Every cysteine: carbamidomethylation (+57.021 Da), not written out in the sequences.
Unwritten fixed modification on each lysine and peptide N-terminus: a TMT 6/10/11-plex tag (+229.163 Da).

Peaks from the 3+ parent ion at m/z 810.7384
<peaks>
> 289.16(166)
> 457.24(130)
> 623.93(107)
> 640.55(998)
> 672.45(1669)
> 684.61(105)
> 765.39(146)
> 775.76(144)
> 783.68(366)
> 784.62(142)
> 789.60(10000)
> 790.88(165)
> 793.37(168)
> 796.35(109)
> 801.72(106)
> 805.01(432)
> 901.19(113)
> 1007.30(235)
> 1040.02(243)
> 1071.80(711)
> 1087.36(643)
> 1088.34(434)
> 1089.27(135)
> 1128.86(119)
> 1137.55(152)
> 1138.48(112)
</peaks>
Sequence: LQQASRPAM[Oxidation]DWGPSLEENR (strong, 90%)
Mods: oxidation on M9; Molecular formula: C100[13C]4H165N30[15N]O34S; Theoretical neutral mass: 2429.1960 Da; Precursor error: -1.1 ppm; Share of listed intensity explained: 23%; Bond coverage: 3 of 18; From protein: Sodium-dependent proline transporter (Slc6a7, Q6PGE7); Organism: Mus musculus; Precursor neutral mass: 2429.193 Da; Order taken from the database: L1-D10, W11-E16, N18-R19
What each peak is:
672.45  b(10)++
1071.80  b(17)++
1087.36  y(9)
1088.34  y(9) iso1
805.01  prec-H2O+++
1007.30  b(16)++

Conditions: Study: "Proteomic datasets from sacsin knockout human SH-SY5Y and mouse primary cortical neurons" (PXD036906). The biological source of the sample is Mus musculus. The enzyme used for digestion was trypsin. Fragmentation used: CID. Low-resolution MS/MS; allow 0.5 m/z on fragment masses.